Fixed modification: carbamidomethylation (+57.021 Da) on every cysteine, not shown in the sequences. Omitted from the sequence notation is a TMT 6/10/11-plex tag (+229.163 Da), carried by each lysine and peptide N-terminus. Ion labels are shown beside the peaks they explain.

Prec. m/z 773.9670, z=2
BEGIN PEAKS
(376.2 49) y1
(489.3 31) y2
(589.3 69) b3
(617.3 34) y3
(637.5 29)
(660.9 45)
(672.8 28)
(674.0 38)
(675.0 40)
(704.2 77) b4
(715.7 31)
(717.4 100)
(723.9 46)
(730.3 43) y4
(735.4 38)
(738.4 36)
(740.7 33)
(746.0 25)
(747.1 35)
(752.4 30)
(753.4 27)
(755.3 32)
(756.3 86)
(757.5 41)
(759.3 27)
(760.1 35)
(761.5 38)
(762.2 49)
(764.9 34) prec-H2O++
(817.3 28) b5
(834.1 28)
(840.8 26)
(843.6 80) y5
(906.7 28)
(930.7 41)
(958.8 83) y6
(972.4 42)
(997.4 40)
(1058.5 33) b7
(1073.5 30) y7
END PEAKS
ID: MLDDLLQLK [99%]
Modified residues: only the fixed ones
Molecular formula: C64[13C]8H125N13[15N]2O19S
Precursor mass error: -0.7 ppm
Backbone bonds with an ion: 7 of 8
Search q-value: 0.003
Neutral mass: 1545.919 Da

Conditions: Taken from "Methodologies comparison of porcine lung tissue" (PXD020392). The sample was taken from Sus scrofa domesticus. Sample details: material: lung tissue; tmt mix: control and hydrogen sulfide inhalation lung samples; fraction: fraction 4. enzyme=trypsin. The peptide ions were fragmented by CID; the mass spectrometer was Orbitrap Fusion Lumos. Low-resolution MS/MS; allow 0.5 m/z on fragment masses.